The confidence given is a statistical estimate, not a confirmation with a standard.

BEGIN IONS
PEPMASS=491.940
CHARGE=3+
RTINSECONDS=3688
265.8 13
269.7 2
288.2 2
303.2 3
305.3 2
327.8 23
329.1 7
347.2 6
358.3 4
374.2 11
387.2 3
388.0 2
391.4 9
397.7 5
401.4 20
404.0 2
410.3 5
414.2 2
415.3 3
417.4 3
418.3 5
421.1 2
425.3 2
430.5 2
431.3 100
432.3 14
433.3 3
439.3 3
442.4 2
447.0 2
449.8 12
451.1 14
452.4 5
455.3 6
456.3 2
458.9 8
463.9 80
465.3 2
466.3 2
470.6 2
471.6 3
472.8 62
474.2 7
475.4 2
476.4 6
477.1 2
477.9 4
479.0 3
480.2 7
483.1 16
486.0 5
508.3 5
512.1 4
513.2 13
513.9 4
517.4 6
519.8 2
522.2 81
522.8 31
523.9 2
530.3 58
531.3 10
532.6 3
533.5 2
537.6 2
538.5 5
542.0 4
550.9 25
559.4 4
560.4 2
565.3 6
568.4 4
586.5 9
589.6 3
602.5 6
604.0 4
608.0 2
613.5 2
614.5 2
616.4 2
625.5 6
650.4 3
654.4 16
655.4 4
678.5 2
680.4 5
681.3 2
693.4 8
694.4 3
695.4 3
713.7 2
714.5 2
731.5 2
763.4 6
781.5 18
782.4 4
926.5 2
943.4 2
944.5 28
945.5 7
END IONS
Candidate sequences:
1. [+304.2071]-IFDTYVGAQR	almost certain, 99%
Chemical formula: C61[13C]7H105N15[15N]2O19 | Calculated mass: 1472.7948 Da | Source protein: ELMO domain-containing protein 2 (ELMOD2, Q8IZ81) | Residues: 34-43 | Protein's organism: Homo sapiens | Neutral mass: 1472.798 Da | Residues the ladder does not order: Q9-R10
Assignments: y2 (303.2), y3 (374.2), y4 (431.3), y5 (530.3), y5 2+ (265.8), y6 (693.4), y6 2+ (347.2), b1 (418.3), b2 (565.3), b3 (680.4), b4 (781.5), b4 2+ (391.4), b5 (944.5), b5 2+ (472.8), b6 2+ (522.2), b7 2+ (550.9), b8 2+ (586.5), b4-H2O (763.4), b5-H2O 2+ (463.9), y4 isotope (432.3), y5 isotope (531.3), b3 isotope (681.3), y6 isotope (694.4), b4 isotope (782.4), b5 isotope (945.5)

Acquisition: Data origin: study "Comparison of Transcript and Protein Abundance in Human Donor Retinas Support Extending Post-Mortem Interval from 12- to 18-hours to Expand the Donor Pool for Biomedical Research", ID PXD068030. Taxonomy: Homo sapiens. Conditions of this sample: material: retina (macular punch inferior to fovea); mixed in multiplex: post-mortem interval 12 h and 18 h, 7 donors; fraction: high pH fraction 30% acetonitrile. Enzymatic digestion was performed using trypsin. Mass spectrometer Orbitrap Eclipse, fragmentation CID. Fragment m/z values are accurate only to about 0.5.